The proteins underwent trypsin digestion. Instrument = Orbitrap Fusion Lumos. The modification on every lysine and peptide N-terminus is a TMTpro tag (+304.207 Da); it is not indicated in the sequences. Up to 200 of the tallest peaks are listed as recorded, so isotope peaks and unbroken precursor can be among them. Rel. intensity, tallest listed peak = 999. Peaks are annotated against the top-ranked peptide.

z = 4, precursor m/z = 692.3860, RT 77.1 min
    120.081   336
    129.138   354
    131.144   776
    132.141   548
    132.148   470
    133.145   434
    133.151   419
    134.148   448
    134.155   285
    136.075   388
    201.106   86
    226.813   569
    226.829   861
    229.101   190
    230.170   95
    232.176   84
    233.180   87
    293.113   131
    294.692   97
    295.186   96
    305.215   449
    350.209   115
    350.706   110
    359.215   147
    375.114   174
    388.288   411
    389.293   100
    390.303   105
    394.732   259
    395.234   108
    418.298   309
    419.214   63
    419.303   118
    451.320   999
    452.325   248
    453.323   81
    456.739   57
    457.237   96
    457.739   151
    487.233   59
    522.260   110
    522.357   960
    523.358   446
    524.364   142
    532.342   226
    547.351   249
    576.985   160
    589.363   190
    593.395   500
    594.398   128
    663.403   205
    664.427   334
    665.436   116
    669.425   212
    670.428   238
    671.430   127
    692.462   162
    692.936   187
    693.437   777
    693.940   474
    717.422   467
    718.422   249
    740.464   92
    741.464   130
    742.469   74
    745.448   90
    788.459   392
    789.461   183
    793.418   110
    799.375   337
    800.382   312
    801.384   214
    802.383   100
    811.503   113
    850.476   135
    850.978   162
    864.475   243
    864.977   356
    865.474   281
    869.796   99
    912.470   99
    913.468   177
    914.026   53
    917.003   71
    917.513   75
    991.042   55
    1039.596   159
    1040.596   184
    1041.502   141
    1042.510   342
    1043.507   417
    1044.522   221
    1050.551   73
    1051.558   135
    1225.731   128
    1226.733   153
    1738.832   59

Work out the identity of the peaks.
120.081 imm F | 129.138 reporter | 131.144 reporter | 132.141 reporter | 132.148 reporter | 133.145 reporter | 133.151 reporter | 134.148 reporter | 134.155 reporter | 305.215 tag ion | 390.303 a1 | 418.298 b1 | 419.303 b1 13C | 451.320 y1 | 452.325 y1 13C | 522.357 y2 | 523.358 y2 13C | 524.364 y2 13C2 | 532.342 b2 | 589.363 b3 | 593.395 y3 | 594.398 y3 13C | 664.427 y4 | 665.436 y4 13C | 717.422 b4 | 718.422 b4 13C | 788.459 b5 | 789.461 b5 13C | 793.418 int(DMNK) | 811.503 y5 | 850.476 y10-NH3^2 | 850.978 y10-NH3^2 13C | 864.475 b10^2 | 864.977 b10^2 13C | 865.474 b10^2 13C2 | 1039.596 y7 | 1040.596 y7 13C | 1050.551 b7

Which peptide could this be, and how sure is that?
INGQAFDMNKPMFAAAK (confidence 99%)

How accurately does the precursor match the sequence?
The error is -1.1 ppm relative to the theoretical m/z of 692.3867.

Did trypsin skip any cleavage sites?
No.

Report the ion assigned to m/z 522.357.
The m/z 522.357 peak is y2, meaning the last 2 residues (AK), charge 1+.